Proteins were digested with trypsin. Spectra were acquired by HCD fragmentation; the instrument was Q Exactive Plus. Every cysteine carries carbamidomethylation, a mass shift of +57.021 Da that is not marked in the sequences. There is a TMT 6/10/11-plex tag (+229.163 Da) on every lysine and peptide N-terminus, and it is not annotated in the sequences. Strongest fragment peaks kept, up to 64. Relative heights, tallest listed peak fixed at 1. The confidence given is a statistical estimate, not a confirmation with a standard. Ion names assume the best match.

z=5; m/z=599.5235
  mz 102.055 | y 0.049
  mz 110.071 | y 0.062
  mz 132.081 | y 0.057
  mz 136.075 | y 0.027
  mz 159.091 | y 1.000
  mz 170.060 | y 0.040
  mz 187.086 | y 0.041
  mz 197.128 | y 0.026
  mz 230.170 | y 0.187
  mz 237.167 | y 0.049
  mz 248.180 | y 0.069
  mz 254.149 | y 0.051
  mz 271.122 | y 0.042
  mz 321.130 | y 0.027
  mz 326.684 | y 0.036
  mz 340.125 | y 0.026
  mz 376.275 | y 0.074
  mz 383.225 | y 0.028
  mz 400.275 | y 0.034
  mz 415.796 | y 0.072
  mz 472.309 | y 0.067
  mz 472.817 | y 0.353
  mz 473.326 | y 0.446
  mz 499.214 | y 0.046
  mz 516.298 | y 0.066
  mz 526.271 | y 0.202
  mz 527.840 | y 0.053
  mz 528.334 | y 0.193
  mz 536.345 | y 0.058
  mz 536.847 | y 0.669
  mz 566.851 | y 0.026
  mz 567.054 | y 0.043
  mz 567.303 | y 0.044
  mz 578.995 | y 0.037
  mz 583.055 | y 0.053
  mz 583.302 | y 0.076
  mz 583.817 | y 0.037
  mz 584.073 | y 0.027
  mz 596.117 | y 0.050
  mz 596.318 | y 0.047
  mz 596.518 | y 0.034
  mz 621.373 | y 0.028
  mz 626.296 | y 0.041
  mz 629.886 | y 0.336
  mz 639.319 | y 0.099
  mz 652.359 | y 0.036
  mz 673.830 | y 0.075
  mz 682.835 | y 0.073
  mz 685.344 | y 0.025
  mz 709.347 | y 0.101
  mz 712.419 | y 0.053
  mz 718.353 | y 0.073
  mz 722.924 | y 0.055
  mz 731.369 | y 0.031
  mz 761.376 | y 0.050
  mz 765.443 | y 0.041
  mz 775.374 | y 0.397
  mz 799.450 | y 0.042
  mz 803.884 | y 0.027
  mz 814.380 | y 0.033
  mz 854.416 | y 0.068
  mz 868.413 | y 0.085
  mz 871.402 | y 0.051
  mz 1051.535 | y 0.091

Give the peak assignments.
y1 +K 376.275; y2 +P 473.326; y2(2+) 237.167; y3(2+) +K 415.796; y4(2+) +N 472.817; y5(2+) +Q 536.847; y6(2+) +W 629.886; y7(2+) +W 722.924; b3 +ANT 516.298; b5 +PV 712.419; b6 +S 799.450; b8 +HD 1051.535; b8(2+) 526.271; b10(2+) +PE 639.319; b11(2+) +S 682.835; b12(2+) +A 718.353; b13(2+) +N 775.374; b14(2+) +W 868.413; y5-17(2+) 528.334; y6-17(2+) 621.373; b4-17 596.318; b11-18(2+) 673.830; b12-18(2+) 709.347; precursor-17(5+) 596.117; internal PV 197.128; internal SHD 340.125; internal NK 472.309; internal PESAN 499.214; imm E 102.055; imm H 110.071; imm W 159.091; whole tag 230.170

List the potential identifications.
ANTPVSHDPESANWWQNKPK [0.99]

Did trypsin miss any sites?
It has none.